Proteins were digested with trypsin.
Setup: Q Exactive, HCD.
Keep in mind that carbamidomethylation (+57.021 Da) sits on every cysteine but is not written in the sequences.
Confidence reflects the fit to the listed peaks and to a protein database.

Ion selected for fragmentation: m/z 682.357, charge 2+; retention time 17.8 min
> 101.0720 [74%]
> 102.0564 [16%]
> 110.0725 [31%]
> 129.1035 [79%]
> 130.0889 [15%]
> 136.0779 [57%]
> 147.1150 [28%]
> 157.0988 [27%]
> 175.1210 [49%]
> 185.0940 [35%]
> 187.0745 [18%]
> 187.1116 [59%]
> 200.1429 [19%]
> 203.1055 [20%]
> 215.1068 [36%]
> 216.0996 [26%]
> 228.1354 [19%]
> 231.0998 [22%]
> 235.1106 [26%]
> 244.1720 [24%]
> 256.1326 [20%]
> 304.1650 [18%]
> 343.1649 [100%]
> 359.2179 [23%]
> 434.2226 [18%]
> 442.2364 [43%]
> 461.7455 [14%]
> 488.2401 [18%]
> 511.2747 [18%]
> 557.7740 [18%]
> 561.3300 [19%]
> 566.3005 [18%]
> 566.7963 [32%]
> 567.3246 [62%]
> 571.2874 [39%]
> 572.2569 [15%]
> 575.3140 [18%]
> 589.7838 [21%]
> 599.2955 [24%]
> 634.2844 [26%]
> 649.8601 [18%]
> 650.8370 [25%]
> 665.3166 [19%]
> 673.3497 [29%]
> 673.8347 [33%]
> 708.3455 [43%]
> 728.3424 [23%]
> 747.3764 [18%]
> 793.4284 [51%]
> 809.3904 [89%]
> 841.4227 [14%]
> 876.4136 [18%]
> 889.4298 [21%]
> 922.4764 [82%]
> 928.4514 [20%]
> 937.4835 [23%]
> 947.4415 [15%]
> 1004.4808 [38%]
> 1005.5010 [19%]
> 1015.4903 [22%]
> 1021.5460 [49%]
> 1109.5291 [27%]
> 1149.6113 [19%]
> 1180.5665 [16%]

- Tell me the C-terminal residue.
  Residue: arginine (R).

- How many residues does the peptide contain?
  11 amino acid residues.

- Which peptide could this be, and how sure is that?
  #1 DVQVITHHMQR, almost certain

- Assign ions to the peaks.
  - imm. Q, 101.0720
- imm. H, 110.0725
- y(1)+, 175.1210
- a(2)+, 187.1116
- int. VQ-CO, 200.1429
- b(2)+, 215.1068
- int. VQ, 228.1354
- b(3)+, 343.1649
- y(3)+, 434.2226
- b(4)+, 442.2364
- y(7)++, 461.7455
- y(8)++, 511.2747
- y(9)-H2O++, 566.3005
- y(9)-NH3++, 566.7963
- y(4)+, 571.2874
- y(9)++, 575.3140
- parent-H2O++, 673.3497
- parent-NH3++, 673.8347
- y(5)+, 708.3455
- b(7)+, 793.4284
- y(6)+, 809.3904
- y(7)+, 922.4764
- y(8)+, 1021.5460
- y(9)+, 1149.6113

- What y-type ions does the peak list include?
  y1, y3, y4, y5, y6, y7, y8 and y9.